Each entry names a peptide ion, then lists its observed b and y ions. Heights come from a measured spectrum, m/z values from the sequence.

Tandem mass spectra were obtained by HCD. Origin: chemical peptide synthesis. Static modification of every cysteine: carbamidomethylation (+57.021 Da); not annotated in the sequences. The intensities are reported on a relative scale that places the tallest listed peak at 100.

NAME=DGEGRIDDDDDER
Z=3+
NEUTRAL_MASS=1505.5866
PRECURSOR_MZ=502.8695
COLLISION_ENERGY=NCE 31
#mz|Abund (%)|annotation
173.056|19|b2
175.119|15|y1
302.098|3|b3
304.162|63|y2
419.188|18|y3
515.221|4|b5
534.215|21|y4
574.744|3|y9 2+
603.255|100|y10 2+
628.305|4|b6
649.242|17|y5
667.776|41|y11 2+
696.287|27|y12 2+
764.269|15|y6
879.296|9|y7
992.380|2|y8
1088.413|4|b10

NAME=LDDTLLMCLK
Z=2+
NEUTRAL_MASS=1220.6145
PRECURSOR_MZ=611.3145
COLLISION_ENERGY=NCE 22
#mz|Abund (%)|annotation
229.118|44|b2
260.197|37|y2
344.145|32|b3
420.228|30|y3
445.193|44|b4
551.268|51|y4
664.352|100|y5
671.361|31|b6
777.436|55|y6
993.511|63|y8
1108.538|61|y9

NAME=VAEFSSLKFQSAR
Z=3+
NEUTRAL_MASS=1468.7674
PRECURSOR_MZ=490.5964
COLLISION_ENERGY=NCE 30
#mz|Abund (%)|annotation
171.113|45|b2
175.119|8|y1
300.155|10|b3
333.188|9|y3
368.709|8|y6 2+
425.251|6|y7 2+
461.247|14|y4
468.767|14|y8 2+
512.283|50|y9 2+
585.817|69|y10 2+
608.315|44|y5
650.338|85|y11 2+
685.857|100|y12 2+
736.410|32|y6
849.494|11|y7
936.526|13|y8
1023.558|18|y9
1170.627|4|y10

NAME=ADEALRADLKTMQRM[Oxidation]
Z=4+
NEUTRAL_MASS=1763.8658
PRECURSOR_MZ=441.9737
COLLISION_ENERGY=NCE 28
#mz|Abund (%)|annotation
166.053|27|y1
187.071|27|b2
291.130|2|y4 2+
316.114|5|b3
322.154|4|y2
341.654|4|y5 2+
387.151|1|b4
405.702|12|y6 2+
422.553|3|y10 3+
450.213|14|y3
460.248|14|y11 3+
462.244|68|y7 2+
483.927|30|y12 3+
526.941|85|y13 3+
555.276|3|y9 2+
565.284|100|y14 3+
581.253|20|y4
656.336|28|b6
682.301|45|y5
689.868|3|y11 2+
725.387|5|y12 2+
810.396|2|y6